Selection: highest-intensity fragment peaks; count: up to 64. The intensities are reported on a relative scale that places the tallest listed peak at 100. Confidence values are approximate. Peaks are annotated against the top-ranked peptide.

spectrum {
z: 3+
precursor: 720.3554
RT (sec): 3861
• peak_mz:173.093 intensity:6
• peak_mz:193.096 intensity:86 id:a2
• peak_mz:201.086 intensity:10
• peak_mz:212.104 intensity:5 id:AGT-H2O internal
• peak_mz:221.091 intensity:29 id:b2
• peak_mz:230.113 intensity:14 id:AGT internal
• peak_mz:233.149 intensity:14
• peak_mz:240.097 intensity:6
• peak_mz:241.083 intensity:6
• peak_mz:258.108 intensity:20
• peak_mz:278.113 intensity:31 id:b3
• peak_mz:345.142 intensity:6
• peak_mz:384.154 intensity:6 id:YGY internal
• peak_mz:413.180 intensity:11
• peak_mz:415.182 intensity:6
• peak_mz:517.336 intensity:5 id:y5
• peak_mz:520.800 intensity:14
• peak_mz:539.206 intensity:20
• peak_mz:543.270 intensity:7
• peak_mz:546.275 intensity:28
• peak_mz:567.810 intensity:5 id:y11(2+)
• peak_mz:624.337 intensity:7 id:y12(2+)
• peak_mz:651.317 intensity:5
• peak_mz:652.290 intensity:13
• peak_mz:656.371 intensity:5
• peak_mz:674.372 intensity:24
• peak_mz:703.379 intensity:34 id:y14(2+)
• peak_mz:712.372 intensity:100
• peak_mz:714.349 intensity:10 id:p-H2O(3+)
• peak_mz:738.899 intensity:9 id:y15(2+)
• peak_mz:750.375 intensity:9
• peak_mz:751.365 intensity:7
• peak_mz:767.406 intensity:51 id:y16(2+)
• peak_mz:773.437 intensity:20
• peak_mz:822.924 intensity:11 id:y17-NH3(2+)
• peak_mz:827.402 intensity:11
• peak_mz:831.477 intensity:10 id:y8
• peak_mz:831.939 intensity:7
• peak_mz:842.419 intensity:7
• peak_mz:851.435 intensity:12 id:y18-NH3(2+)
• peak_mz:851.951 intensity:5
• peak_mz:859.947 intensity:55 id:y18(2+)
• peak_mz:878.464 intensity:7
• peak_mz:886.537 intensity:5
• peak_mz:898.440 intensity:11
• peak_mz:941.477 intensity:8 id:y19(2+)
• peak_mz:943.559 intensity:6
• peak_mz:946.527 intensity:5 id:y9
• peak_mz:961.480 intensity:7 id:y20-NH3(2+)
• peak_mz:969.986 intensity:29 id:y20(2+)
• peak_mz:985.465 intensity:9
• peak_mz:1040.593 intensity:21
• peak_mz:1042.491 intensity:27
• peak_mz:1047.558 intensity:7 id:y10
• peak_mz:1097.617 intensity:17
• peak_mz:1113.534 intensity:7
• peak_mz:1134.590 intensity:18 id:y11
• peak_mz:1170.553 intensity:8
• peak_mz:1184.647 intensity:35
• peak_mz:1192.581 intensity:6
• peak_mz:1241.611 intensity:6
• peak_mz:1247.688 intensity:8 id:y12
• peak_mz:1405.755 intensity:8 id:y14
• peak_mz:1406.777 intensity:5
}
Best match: GYGYGQGAGTLSTDKGESLGIK
Probability correct: 0.99
Other candidates: none found
Modifications: none
Formula: C93H147N25O34
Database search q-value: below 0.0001
Protein: Cysteine and glycine-rich protein 1 (Csrp1, G3H3I9)
Species: Cricetulus griseus
Neutral mass: 2158.044 Da
Order not fixed by the main ion series: G1-Y2, G5-Q6, G9-T10, K15-E17, S18-K22

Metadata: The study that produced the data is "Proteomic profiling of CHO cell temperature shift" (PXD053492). Taxon: Cricetulus griseus. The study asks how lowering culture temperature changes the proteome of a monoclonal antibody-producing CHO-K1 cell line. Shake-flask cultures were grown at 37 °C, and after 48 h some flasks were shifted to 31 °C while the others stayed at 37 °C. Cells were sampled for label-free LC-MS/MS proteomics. Sample conditions: strain: CHO-K1 (monoclonal antibody producing); material: cells; medium: SFM-II; treatment: temperature shift to 31 °C. The peptides come from proteins digested with trypsin. Fragmentation was carried out by HCD, with Orbitrap Eclipse as the instrument.